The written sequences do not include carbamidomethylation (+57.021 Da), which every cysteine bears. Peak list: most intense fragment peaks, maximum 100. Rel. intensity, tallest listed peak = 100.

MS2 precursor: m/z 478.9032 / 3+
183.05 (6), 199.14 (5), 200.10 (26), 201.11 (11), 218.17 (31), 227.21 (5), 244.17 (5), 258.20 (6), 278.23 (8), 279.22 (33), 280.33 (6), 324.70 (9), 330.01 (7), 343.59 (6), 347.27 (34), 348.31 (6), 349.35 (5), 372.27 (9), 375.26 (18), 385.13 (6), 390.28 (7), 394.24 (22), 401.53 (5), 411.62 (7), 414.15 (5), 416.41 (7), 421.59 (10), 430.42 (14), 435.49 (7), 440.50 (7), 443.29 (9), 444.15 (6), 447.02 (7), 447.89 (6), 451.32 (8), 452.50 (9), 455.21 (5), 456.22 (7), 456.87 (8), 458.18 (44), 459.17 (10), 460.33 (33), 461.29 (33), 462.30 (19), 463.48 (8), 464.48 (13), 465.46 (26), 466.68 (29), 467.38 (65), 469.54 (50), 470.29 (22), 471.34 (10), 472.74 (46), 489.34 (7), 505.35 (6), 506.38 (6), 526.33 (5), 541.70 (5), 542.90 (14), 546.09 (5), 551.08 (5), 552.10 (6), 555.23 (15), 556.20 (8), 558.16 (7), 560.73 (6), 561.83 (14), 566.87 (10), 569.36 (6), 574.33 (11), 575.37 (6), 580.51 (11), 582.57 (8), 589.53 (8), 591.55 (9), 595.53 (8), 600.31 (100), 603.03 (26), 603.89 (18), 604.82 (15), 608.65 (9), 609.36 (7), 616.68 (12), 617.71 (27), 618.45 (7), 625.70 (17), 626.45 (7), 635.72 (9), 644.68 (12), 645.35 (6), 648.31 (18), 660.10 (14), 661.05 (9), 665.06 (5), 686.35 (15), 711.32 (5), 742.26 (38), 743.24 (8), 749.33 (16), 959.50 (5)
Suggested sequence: KETVPMTWEDAK
ID confidence: 0.99
Calculated monoisotopic mass: 1433.6861 Da
Explained intensity: 24%
Cleavages seen: 6 of 11
Observed mass: 1433.688 Da
Order not shown by the fragments: K1-E2, T3-V4, W8-D10, A11-K12
Assigned peaks: 218.17 = y2; 648.31 = y5; 324.70 = y5 2+; 749.33 = y6; 375.26 = y6 2+; 489.34 = y8 2+; 589.53 = y10 2+; 258.20 = b2; 458.18 = b4; 555.23 = b5; 686.35 = b6; 394.24 = b7 2+; 609.36 = b10 2+; 542.90 = b9-H2O 2+; 600.31 = b10-H2O 2+; 459.17 = b4 isotope

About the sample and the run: The sample material stems from Magallana gigas. The sample: material: gill mitochondria; extract: phosphoprotein-enriched mitochondrial proteins. Proteins were digested with trypsin. MS2 resolution: low (0.5 m/z tolerance).